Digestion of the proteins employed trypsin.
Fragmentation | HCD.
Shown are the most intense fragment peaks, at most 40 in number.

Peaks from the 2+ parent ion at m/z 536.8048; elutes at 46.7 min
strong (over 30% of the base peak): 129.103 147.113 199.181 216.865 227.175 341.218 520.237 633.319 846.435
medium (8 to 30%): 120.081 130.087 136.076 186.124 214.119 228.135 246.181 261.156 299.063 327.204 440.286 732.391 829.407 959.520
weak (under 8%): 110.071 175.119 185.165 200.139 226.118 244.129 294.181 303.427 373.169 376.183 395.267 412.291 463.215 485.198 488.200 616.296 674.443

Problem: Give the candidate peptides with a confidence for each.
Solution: ILNVLGSDNK
How sure: 99%
Other candidates: none close

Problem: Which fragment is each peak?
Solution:
| m/z | ion |
|---|---|
| 147.113 | y1 +K |
| 261.156 | y2 +N |
| 376.183 | y3 +D |
| 463.215 | y4 +S |
| 520.237 | y5 +G |
| 633.319 | y6 +L |
| 732.391 | y7 +V |
| 846.435 | y8 +N |
| 959.520 | y9 +L |
| 227.175 | b2 +IL |
| 341.218 | b3 +N |
| 440.286 | b4 +V |
| 129.103 | y1-H2O |
| 130.087 | y1-NH3 |
| 244.129 | y2-NH3 |
| 616.296 | y6-NH3 |
| 829.407 | y8-NH3 |
| 199.181 | a2 |
| 412.291 | a4 |
| 186.124 | internal NV-CO |
| 200.139 | internal LN-CO |
| 214.119 | internal NV |
| 228.135 | internal LN |
| 327.204 | internal LNV |

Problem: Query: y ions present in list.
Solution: y1, y2, y3, y4, y5, y6, y7, y8 and y9.

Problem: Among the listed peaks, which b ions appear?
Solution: b2, b3 and b4.

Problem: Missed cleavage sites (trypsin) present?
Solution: No.

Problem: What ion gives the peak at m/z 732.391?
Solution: m/z 732.391: y7, the last 7 residues (VLGSDNK), charge 1+.